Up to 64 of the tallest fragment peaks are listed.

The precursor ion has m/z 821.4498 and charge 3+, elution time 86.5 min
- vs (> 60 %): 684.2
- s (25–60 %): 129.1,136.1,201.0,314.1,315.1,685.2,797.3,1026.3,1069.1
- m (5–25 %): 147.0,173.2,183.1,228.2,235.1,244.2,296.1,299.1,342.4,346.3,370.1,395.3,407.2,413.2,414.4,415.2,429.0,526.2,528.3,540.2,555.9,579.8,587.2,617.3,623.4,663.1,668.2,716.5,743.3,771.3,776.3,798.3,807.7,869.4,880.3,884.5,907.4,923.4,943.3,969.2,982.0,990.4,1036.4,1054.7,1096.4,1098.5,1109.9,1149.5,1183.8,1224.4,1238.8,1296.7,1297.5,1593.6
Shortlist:
  EAIVILCKPEAELNAAIPSANPAK: confident, 99%
Mods: none
Theoretical neutral mass: 2461.3250 Da
Explained intensity: 37%
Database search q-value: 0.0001
Peak labels: [(129.1, "y1-H2O"), (147.0, "y1"), (201.0, "b2"), (296.1, "b3-H2O"), (314.1, "b3"), (413.2, "b4"), (429.0, "y4"), (526.2, "b5"), (587.2, "y6"), (684.2, "y7"), (685.2, "y7 iso1"), (797.3, "y8 or y16++"), (969.2, "y19++"), (982.0, "b19++"), (1036.4, "y11-NH3"), (1096.4, "b10"), (1296.7, "b12"), (1297.5, "b12 iso1")]

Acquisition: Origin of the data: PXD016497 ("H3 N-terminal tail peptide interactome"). Sample species: Xenopus laevis. Streptavidin beads carrying biotinylated H3.3 tail peptides incubated with interphase or mitotic egg extracts, washed, on-bead trypsin/LysC digestion, C18 StageTip desalting; RSLCnano nanoLC coupled to an Orbitrap Fusion Tribrid; Sequest HF search (Proteome Discoverer). Sample conditions: material: egg extract; extract: biotinylated H3.3 N-terminal tail peptide pull-down, streptavidin beads. The proteins underwent trypsin digestion. The fragments were produced by HCD. Fragment tolerance: 0.5 m/z.